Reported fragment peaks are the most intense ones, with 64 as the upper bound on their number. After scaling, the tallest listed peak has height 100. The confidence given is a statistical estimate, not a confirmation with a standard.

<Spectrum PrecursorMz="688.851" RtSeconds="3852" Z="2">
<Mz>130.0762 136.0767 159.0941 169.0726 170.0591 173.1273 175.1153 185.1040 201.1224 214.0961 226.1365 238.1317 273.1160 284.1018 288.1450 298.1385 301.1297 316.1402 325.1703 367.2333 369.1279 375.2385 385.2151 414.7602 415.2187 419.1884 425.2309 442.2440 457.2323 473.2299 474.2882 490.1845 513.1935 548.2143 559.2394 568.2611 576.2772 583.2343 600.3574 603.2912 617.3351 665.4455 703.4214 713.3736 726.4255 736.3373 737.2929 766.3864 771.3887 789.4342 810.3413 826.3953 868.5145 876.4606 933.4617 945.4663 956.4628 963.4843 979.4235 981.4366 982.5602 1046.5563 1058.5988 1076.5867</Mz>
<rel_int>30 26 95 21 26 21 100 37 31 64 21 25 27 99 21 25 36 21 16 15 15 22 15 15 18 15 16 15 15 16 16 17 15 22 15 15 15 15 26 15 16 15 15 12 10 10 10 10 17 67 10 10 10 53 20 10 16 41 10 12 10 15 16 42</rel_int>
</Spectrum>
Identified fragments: 284.1018 is b2-NH3; 159.0941 is immonium W; 789.4342 is y7; 876.4606 is y8; 1076.5867 is y10; 963.4843 is y9; 301.1297 is b2; 375.2385 is y3; 945.4663 is y9-H2O
Best hit: WNISSPSMVTVR
Confidence: good
Modified residues: none
Calculated mass: 1375.6918 Da
Cleavages seen: 5 of 11
Precursor neutral mass: 1375.687 Da
Stretches of unproven order: W1-N2, P6-V9, T10-R12

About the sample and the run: This sample is of Corynebacterium glutamicum ATCC 13032 origin. Sample conditions: strain: ATCC 13032; genotype: wild type; material: cells; medium: glucose minimal medium; time: late exponential phase; treatment: regular iron; dose: 36 µM iron. The peptides come from proteins digested with trypsin. Which instrument? TripleTOF 6600.